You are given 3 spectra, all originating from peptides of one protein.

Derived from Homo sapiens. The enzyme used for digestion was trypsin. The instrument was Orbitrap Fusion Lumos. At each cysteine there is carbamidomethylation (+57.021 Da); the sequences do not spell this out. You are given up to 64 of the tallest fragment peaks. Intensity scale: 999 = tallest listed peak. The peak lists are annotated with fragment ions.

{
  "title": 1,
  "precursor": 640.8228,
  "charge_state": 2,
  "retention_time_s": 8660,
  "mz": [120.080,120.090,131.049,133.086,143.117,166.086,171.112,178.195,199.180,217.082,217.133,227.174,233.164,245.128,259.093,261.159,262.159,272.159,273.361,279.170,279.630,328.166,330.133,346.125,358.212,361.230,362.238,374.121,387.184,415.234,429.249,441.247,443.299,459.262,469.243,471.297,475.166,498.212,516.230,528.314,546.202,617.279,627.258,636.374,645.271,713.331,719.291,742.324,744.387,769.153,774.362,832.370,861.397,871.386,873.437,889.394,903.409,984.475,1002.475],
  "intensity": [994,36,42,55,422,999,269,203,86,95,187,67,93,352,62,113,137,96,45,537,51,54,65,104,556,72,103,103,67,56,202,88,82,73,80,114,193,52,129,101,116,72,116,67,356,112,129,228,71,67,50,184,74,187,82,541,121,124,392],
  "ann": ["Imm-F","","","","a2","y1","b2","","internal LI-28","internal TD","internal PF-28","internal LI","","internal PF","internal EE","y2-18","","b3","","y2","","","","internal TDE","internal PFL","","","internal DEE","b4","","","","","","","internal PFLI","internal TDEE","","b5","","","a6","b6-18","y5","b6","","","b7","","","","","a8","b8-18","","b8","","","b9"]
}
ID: AVTDEEPFLIF [near certain]

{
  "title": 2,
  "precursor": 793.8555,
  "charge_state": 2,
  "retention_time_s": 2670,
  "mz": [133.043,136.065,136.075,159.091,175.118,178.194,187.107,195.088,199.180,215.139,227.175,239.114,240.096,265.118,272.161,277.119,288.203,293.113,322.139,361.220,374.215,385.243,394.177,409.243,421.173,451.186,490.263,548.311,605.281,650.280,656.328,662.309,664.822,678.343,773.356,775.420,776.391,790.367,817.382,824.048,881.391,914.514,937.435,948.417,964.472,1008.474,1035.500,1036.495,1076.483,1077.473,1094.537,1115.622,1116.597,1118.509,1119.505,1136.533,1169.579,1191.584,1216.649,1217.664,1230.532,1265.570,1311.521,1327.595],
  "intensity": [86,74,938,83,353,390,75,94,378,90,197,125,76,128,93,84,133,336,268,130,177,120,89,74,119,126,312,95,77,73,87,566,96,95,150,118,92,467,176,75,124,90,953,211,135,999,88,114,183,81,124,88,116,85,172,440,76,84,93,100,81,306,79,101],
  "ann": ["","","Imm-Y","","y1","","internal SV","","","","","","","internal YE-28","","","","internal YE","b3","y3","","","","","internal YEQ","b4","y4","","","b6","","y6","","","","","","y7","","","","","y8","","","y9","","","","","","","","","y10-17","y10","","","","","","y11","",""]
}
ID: SAYEQAFQGDESVR [near certain]

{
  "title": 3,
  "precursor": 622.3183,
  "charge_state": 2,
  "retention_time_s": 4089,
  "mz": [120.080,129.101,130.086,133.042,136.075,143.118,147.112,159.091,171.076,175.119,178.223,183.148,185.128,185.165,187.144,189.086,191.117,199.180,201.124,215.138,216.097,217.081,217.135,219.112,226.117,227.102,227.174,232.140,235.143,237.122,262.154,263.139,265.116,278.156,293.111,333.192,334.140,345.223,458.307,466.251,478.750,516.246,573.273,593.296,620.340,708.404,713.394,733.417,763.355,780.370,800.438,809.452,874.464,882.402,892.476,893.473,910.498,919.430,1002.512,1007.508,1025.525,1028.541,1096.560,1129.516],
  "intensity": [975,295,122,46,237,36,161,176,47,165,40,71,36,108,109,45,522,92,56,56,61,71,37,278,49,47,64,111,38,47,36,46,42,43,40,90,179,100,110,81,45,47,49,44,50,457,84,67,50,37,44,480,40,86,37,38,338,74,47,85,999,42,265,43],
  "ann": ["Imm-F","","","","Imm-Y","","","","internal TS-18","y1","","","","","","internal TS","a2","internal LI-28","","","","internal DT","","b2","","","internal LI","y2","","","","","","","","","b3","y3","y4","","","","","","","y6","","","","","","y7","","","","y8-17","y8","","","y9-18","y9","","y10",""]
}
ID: FADTTSYLIGR [near certain]

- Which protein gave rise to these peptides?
  Prolow-density lipoprotein receptor-related protein 1 (LRP1, Q07954).